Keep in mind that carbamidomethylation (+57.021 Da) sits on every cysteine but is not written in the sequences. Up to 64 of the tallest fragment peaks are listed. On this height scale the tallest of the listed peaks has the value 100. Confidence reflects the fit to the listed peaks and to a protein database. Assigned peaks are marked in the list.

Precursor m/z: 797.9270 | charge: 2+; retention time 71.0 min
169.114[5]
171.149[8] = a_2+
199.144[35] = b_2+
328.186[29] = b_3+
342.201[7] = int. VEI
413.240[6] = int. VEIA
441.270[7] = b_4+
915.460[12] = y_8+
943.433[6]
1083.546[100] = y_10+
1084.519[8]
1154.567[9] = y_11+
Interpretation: VVEIAPAPNLDDSVR [0.90]
PTMs: none | Molecular formula: C69H115N19O24 | Precursor mass error: +2.0 ppm | Intensity explained: 91% | Observed mass: 1593.839 Da | Residues whose order the peaks leave open: P6-A7, P8-R15

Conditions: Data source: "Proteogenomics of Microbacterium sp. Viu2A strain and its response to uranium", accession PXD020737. In terms of species, the sample is from Microbacterium sp. Conditions of this sample: strain: Viu2A. Proteolytic enzyme: trypsin. Recorded on Q Exactive HF.